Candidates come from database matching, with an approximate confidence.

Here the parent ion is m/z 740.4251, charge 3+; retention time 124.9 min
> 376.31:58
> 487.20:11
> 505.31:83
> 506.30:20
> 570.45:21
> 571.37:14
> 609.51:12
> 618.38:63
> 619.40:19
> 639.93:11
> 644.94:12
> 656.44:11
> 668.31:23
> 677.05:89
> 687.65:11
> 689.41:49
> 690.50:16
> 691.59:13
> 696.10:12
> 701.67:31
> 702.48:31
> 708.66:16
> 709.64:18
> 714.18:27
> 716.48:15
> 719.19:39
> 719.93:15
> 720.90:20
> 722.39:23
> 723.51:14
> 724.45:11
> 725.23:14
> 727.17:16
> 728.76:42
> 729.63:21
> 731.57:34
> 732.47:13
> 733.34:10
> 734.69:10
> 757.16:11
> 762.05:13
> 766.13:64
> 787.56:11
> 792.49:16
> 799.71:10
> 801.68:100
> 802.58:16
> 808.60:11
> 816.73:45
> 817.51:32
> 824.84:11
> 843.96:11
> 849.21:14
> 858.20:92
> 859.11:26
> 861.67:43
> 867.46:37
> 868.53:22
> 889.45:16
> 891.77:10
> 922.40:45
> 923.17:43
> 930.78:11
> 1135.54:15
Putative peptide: VEGRPGASLPPLDLQALEK[TMT6plex] - 99%
Calculated mass: 2218.2524 Da | Precursor mass error: +0.5 ppm | Share of listed intensity explained: 49% | Bond coverage: 7 of 18 | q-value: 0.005 | Protein: Pyruvate carboxylase, mitochondrial (PC, P11498) | Organism: Homo sapiens | Order not shown by the fragments: V1-R4, P5-L9, P10-L14
Peak labels: b(16)^2 (801.68) | b(17)^2 (858.20) | y(10)^2 (677.05) | y(2) (505.31) | b(15)^2 (766.13) | y(3) (618.38) | y(1) (376.31) | y(4) (689.41) | b(18)^2 (922.40) | b(9) (867.46) | y(5) (817.51) | b(9) isotope (868.53) | y(2) isotope (506.30) | y(3) isotope (619.40) | y(15)^2 (889.45) | b(16)-H2O^2 (792.49) | y(4) isotope (690.50) | prec-H2O^3 (734.69)

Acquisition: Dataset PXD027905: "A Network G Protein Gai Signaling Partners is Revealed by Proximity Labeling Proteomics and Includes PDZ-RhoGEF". Material from Homo sapiens was analysed. Cleavage enzyme: trypsin. These are CID spectra acquired on Orbitrap Fusion. The fragment scans are low resolution (about ±0.5 m/z).